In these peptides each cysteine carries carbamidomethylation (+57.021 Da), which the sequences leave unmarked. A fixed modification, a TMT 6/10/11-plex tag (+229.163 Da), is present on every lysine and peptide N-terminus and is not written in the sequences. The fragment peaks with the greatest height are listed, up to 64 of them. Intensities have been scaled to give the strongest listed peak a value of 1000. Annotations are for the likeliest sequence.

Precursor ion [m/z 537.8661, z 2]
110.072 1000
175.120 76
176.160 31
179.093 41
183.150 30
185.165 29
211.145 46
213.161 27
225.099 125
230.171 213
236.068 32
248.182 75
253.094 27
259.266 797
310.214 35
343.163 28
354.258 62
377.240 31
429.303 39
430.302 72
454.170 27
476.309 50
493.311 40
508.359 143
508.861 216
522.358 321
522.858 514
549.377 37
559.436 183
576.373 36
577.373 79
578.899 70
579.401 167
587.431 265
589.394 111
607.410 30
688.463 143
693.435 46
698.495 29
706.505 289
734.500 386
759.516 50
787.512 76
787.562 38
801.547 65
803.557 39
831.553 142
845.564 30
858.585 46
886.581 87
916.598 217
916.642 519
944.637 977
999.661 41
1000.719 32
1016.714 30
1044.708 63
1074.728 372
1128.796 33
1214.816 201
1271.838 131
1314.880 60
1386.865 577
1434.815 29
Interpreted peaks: 175.12 y1 +R, 698.50 y6, 377.24 b1 +F, 476.31 b2 +V, 589.39 b3 +L, 688.46 b4 +V, 801.55 b5 +L, 1074.73 p, 230.17 whole tag
Sequence: FVLVLVR (highly likely, 90%)
Mods: only the fixed ones
Molecular formula: C50[13C]4H92N11[15N]O10
Precursor mass error: +1.2 ppm
Intensity explained: 11%
Bond coverage: 6 of 6
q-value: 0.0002
Order not shown by the fragments: none

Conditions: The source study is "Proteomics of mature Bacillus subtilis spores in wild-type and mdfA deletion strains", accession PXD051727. Species: Bacillus subtilis PY79. Sample conditions: strain: PY79; material: mature spores; extract: high pH reversed-phase peptide fraction; fraction: 8. The digestion used trypsin. Instrument | Orbitrap Fusion.